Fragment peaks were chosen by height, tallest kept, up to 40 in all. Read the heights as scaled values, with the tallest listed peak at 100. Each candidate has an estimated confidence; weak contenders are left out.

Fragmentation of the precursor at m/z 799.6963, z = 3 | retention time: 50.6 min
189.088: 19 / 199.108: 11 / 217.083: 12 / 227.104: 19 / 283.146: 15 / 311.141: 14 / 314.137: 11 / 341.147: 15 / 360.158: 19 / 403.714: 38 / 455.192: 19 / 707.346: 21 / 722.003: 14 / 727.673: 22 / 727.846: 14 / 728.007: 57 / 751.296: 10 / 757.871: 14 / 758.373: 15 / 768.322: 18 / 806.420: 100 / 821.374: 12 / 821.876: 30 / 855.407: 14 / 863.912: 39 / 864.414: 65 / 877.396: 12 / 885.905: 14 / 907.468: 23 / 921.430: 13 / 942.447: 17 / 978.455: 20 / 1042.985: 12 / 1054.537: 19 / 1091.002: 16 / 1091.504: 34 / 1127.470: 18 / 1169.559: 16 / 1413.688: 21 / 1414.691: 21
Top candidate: DTPENNPDTPFDFTPENYKR 0.99
Modified residues: none | Molecular formula: C105H149N27O38 | Calculated monoisotopic mass: 2396.0557 Da | Error: +4.7 ppm | Cleavages seen: 10 of 19 | Protein: NADH dehydrogenase [ubiquinone] flavoprotein 2, mitochondrial (Ndufv2, Q9D6J6) | Location: 42-61 | Stretches of unproven order: D1-T2, E4-N6, P10-F11, P15-R20
Fragment matches:
189.088: 19 [a2] / 199.108: 11 [internal TP] / 217.083: 12 [b2] / 227.104: 19 [internal PE] / 283.146: 15 [?] / 311.141: 14 [?] / 314.137: 11 [b3] / 341.147: 15 [internal PEN] / 360.158: 19 [internal PFD] / 403.714: 38 [y6(2+)] / 455.192: 19 [internal PENN] / 707.346: 21 [y11(2+)] / 722.003: 14 [?] / 727.673: 22 [y18(3+)] / 727.846: 14 [?] / 728.007: 57 [y18(3+) iso1] / 751.296: 10 [b7-17] / 757.871: 14 [y12(2+)] / 758.373: 15 [y12(2+) iso1] / 768.322: 18 [b7] / 806.420: 100 [y6] / 821.374: 12 [?] / 821.876: 30 [?] / 855.407: 14 [?] / 863.912: 39 [y14(2+)] / 864.414: 65 [y14(2+) iso1] / 877.396: 12 [?] / 885.905: 14 [?] / 907.468: 23 [y7] / 921.430: 13 [?] / 942.447: 17 [?] / 978.455: 20 [?] / 1042.985: 12 [?] / 1054.537: 19 [y8] / 1091.002: 16 [y18(2+)] / 1091.504: 34 [y18(2+) iso1] / 1127.470: 18 [?] / 1169.559: 16 [y9] / 1413.688: 21 [y11] / 1414.691: 21 [y11 iso1]

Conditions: Taxonomy: Mus musculus. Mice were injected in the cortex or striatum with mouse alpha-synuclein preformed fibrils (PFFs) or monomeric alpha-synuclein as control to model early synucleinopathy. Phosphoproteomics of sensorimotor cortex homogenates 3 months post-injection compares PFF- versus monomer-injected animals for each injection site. The sample: strain: C57; material: sensorimotor cortex homogenate; treatment: alpha-synuclein preformed fibrils; time: 3 months post-injection; extract: phosphopeptide enrichment (PolyMAC). Protease: trypsin. The mass spectrometer used was Orbitrap Fusion Lumos, with HCD as the fragmentation method.